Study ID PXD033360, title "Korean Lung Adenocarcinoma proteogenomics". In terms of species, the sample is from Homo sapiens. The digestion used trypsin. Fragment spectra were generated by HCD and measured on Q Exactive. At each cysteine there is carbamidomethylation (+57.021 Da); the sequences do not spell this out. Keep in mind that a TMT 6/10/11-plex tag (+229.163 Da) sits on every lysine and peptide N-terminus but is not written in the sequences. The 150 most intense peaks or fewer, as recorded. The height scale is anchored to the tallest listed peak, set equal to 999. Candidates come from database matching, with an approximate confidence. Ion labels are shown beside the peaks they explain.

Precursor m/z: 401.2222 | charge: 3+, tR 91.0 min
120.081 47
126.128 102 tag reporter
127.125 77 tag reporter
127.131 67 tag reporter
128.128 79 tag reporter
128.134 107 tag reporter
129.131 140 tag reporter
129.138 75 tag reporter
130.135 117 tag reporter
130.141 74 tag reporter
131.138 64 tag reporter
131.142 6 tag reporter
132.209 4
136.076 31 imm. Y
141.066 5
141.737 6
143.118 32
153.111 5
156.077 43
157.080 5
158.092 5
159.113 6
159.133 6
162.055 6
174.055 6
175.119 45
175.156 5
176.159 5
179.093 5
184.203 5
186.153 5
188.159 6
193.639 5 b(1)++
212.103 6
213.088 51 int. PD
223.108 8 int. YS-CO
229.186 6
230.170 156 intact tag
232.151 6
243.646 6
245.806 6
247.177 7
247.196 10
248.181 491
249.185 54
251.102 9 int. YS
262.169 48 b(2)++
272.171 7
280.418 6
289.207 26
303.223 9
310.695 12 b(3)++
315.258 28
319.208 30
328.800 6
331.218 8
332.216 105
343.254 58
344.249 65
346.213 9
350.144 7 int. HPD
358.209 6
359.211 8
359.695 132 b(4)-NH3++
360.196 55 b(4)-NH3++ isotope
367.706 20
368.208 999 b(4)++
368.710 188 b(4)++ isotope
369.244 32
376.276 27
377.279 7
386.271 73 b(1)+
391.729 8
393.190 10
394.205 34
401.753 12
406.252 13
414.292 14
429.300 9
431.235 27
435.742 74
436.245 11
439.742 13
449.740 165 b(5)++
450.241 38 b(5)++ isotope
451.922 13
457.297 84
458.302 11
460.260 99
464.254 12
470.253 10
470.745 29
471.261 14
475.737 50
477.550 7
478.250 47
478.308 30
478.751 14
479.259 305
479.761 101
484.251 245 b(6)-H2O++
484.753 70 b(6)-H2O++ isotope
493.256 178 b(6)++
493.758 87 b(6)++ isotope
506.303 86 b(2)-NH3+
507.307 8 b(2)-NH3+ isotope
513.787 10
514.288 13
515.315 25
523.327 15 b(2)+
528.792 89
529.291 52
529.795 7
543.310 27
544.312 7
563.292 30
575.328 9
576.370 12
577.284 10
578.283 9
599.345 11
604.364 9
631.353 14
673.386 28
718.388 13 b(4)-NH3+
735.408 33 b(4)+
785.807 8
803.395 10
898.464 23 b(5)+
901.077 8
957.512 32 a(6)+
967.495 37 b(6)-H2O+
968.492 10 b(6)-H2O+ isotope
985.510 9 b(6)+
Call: RHPDYSVV
Estimated confidence: 95%
Other possibilities: none close
Modified residues: only the fixed ones | Formula: C51[13C]4H85N14[15N]O15 | Taxon: Homo sapiens | Termini: one end was not made by the enzyme | Order not fixed by the main ion series: none